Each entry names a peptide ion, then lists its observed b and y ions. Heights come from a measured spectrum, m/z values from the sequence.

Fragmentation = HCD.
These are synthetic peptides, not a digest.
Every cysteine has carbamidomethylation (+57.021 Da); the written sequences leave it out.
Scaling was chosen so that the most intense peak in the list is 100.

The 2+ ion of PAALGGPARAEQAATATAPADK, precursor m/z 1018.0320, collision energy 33
[430.230,100][y4] [1605.834,36][b18] [262.140,23][y2] [501.267,20][y5]
[240.134,14][b3] [1534.797,12][b17] [169.097,10][b2] [602.314,9][y6]
[595.817,9][b13++] [631.336,9][b14++] [673.352,8][y7] [681.860,8][b15++]
[1261.665,8][b14] [1362.712,8][b15] [991.532,8][b11] [333.177,7][y3]
[560.299,7][b12++] [1119.591,6][b12] [1433.750,5][b16] [147.113,5][y1]
[774.399,4][y8] [353.218,4][b4] [1190.628,4][b13] [767.902,3][b17++]
[1682.846,3][y18] [467.261,3][b6] [969.506,3][y21++] [717.378,3][b16++]

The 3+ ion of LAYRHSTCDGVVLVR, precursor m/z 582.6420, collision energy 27
[781.399,100][y13++] [552.748,89][b9++] [816.917,76][y14++] [642.430,74][y6]
[757.457,52][y7] [486.340,48][y4] [917.487,38][y8] [581.259,33][b10++]
[495.235,31][b8++] [641.352,25][b5] [175.119,25][y1] [680.327,24][b12++]
[630.793,23][b11++] [1018.535,20][y9] [387.271,20][y3] [364.696,19][b6++]
[699.867,11][y12++] [185.128,11][b2] [415.219,11][b7++] [585.408,11][y5]
[459.247,10][y8++] [829.432,9][b7] [621.817,8][y11++] [736.869,8][b13++]

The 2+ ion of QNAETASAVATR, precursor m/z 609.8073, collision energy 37
[776.426,100][y8] [604.341,73][y6] [675.378,72][y7] [976.506,54][y10]
[905.469,47][y9] [517.309,26][y5] [347.204,24][y3] [175.119,23][y1]
[243.109,21][b2] [446.272,20][y4] [314.146,12][b3] [1090.549,11][y11]
[276.167,9][y2] [443.188,2][b4]